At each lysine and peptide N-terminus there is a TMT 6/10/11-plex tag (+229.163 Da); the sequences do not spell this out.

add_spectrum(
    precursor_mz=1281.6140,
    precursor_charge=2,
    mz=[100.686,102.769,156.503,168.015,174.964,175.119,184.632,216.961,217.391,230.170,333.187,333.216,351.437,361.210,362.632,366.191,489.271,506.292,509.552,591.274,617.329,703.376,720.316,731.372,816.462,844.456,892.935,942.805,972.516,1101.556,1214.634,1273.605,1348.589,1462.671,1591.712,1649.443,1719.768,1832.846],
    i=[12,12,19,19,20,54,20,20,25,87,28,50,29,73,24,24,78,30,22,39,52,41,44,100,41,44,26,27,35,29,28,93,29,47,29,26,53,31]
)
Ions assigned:
731.37 → b4+
230.17 → whole tag
489.27 → b2+
361.21 → b1+
175.12 → y1+
617.33 → b3+
333.22 → a1+
844.46 → b5+
720.32 → y6+
816.46 → a5+
703.38 → a4+
591.27 → y5+
972.52 → b6+
1348.59 → y11+
1101.56 → b7+
1214.63 → b8+
333.19 → y3+
Proposed peptides: {"MQQNIQELEEQLEEEESAR": "99%"}
PTMs: only the fixed ones
Chemical formula: C102[13C]4H173N28[15N]O42S
Calculated mass: 2561.2118 Da
Bond coverage: 12 of 18
From protein: Myosin-9 (MYH9, Q258K2)
Location: 941-959
Organism: Canis lupus
Measured neutral mass: 2561.213 Da
Residues whose order the peaks leave open: E9-E13, S17-A18

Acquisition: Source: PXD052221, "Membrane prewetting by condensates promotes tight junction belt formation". Origin (species): Canis lupus familiaris. Recorded for this sample: strain: MDCK-II. The digest was prepared with trypsin. The mass spectrometer used for acquisition was Orbitrap Fusion Lumos.